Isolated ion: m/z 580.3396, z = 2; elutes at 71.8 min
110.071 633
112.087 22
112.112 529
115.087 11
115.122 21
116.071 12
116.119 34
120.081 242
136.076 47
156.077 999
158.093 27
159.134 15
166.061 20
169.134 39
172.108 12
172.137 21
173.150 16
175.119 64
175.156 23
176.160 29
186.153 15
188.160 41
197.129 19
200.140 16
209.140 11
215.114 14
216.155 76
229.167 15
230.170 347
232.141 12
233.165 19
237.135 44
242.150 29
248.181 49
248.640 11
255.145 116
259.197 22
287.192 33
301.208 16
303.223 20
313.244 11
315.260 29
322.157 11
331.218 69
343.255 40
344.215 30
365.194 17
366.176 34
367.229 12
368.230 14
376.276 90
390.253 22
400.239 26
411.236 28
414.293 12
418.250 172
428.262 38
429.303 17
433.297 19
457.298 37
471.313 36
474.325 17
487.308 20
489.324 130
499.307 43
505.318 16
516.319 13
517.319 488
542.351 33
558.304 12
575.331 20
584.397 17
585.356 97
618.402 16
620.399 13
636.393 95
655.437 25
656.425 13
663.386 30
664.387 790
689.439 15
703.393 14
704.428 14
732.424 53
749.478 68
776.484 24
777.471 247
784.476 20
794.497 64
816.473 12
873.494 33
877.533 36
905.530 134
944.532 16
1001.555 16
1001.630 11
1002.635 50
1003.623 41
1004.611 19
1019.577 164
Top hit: (+229.16)-TSVFIQVH - 99%
Modifications: a TMT 6/10/11-plex tag on the N-terminus
Error: +4.0 ppm
Cleavages seen: 7 of 7
Protein match: Alpha-globin transcription factor CP2 (TFCP2, Q12800)
Protein positions: 183-190
Taxon: Homo sapiens
Cleavage: one end was not made by the enzyme
Stretches of unproven order: none
Annotated peaks:
mz,ion
156.077,y1
255.145,y2
331.218,b1
418.250,b2
517.319,b3
664.387,b4
777.471,b5
905.530,b6
237.135,y2-H2O
365.194,y3-H2O
366.176,y3-NH3
400.239,b2-H2O
499.307,b3-H2O
303.223,a1
390.253,a2
489.324,a3
636.393,a4
749.478,a5
877.533,a6
242.150,int IQ
110.071,immonium H
120.081,immonium F
230.170,cleaved tag

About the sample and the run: The sample was sourced from Homo sapiens. Sample details: strain: HUDEP2; material: cells; mixed conditions: wild type and HBB knockout. Enzyme used for proteolysis: trypsin. The spectra come from LTQ Orbitrap, and fragmentation was by HCD.